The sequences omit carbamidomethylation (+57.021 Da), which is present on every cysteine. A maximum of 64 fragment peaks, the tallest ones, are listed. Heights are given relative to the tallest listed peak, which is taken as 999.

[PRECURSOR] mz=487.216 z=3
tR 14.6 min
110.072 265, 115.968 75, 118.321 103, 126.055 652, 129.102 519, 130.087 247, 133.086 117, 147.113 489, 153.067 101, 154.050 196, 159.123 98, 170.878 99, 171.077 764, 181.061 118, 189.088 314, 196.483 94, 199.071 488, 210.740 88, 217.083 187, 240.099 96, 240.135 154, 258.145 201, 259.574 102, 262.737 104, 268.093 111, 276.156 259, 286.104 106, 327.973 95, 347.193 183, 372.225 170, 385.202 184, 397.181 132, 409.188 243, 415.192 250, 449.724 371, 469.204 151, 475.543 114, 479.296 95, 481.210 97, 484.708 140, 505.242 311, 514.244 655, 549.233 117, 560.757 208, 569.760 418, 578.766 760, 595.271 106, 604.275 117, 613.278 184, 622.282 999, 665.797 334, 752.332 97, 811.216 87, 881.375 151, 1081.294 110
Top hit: ESSEEEREHAEK
Confidence in the match: confident
Mods: none
Calculated monoisotopic mass: 1458.6223 Da
Cleavages seen: 9 of 11
Residues the ladder does not order: R7-H9
What each peak is:
m/z 147.113: y1 +K
m/z 276.156: y2 +E
m/z 347.193: y3 +A
m/z 385.202: y6++ +REH
m/z 449.724: y7++ +E
m/z 514.244: y8++ +E
m/z 578.766: y9++ +E
m/z 622.282: y10++ +S
m/z 415.192: y10+++
m/z 665.797: y11++ +S
m/z 217.083: b2 +ES
m/z 129.102: y1-H2O
m/z 130.087: y1-NH3
m/z 258.145: y2-H2O
m/z 505.242: y8-H2O++
m/z 569.760: y9-H2O++
m/z 613.278: y10-H2O++
m/z 199.071: b2-H2O
m/z 286.104: b3-H2O
m/z 189.088: a2
m/z 481.210: precursor-H2O+++
m/z 110.072: immonium H

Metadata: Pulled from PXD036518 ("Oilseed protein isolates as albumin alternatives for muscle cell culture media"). The study tests bulk oilseed protein isolates from rapeseed, cottonseed and soybean as cheap replacements for recombinant albumin in serum-free media for bovine muscle stem cells. The isolates were characterized by shotgun proteomics to relate their protein composition to their function in culture. Peptides were produced with trypsin as the protease. Fragmentation by HCD; spectra measured on Orbitrap Exploris 480.